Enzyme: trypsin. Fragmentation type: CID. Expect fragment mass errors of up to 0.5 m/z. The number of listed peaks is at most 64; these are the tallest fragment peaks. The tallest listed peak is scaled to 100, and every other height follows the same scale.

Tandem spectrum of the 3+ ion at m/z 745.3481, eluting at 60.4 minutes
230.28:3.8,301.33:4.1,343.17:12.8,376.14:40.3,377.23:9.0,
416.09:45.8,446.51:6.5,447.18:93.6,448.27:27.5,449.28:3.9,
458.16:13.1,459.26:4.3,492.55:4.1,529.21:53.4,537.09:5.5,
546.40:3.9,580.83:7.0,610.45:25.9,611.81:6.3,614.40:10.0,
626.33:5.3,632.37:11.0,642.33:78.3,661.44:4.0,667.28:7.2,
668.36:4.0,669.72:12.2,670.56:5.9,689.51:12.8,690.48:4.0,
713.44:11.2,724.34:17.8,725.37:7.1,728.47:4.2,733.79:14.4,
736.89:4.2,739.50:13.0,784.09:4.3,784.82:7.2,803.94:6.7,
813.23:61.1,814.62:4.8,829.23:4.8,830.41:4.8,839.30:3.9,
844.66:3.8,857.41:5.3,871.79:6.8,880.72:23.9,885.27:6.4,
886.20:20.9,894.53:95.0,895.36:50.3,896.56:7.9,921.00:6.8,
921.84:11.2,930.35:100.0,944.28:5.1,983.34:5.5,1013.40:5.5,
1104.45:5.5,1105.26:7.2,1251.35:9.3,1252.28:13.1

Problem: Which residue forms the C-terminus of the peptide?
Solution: Lysine, i.e. K.

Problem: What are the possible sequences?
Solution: [+229.1629]-IDPNC[+57.0215]DC[+57.0215]FSGDGGYAK[+229.1629] - 0.99

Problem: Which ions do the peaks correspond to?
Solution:
| m/z | ion |
|---|---|
| 376.14 | y1 |
| 447.18 | y2 |
| 610.45 | y3 |
| 667.28 | y4 |
| 724.34 | y5 |
| 839.30 | y6 |
| 983.34 | y8 |
| 343.17 | b1 |
| 458.16 | b2 |
| 829.23 | b5 |
| 944.28 | b6 |
| 1104.45 | b7 |
| 1251.35 | b8 |
| 626.33 | b8(2+) |
| 669.72 | b9(2+) |
| 813.23 | b13(2+) |
| 894.53 | b14(2+) |
| 930.35 | b15(2+) |
| 689.51 | b10-H2O(2+) |
| 803.94 | b13-H2O(2+) |
| 739.50 | prec-H2O(3+) |
| 377.23 | y1 M+1 |
| 448.27 | y2 M+1 |
| 459.26 | b2 M+1 |
| 668.36 | y4 M+1 |
| 725.37 | y5 M+1 |

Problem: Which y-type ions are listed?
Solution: y1, y2, y3, y4, y5, y6 and y8.